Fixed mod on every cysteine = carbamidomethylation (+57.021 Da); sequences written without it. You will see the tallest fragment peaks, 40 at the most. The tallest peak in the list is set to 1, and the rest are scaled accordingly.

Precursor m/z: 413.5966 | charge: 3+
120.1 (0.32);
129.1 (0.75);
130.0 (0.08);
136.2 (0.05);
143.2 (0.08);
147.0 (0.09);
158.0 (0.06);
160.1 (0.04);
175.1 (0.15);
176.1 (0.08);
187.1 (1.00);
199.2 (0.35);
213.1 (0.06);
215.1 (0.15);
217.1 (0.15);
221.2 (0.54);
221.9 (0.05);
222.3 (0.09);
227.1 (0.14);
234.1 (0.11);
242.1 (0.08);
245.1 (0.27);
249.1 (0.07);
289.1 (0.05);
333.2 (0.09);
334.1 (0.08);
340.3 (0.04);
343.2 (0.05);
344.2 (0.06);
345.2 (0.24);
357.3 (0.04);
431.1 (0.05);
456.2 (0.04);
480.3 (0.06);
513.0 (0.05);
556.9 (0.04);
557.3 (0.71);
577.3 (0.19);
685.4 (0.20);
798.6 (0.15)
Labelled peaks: 158.0 is y1-17; 175.1 is y1; 187.1 is a2; 215.1 is b2; 221.2 is b4^2; 333.2 is b6-17^2 or b6-18^2; 343.2 is y6^2; 345.2 is y3; 456.2 is y8^2; 513.0 is y9^2; 557.3 is y5; 685.4 is y6; 798.6 is y7
ID: TLLLIKPDAVR (prob. 99%)
PTMs: none | Chemical formula: C57H103N15O15 | Calculated mass: 1237.7758 Da | Explained intensity: 50% | Cleavages seen: 7 of 10 | From protein: histidine--tRNA ligase (AB1Y20_017612, A0AB34JPY8) | Neutral mass: 1237.768 Da | Stretches of unproven order: T1-L2, P7-D8, A9-V10

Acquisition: The sample material stems from Prymnesium parvum. Sample details: strain: 12B1; material: lyophilized cell pellet; extract: tryptic peptides (urea/SDS lysate). Proteolytic enzyme: trypsin. Run on Orbitrap Fusion, fragmented with HCD. Fragment m/z values are accurate only to about 0.5.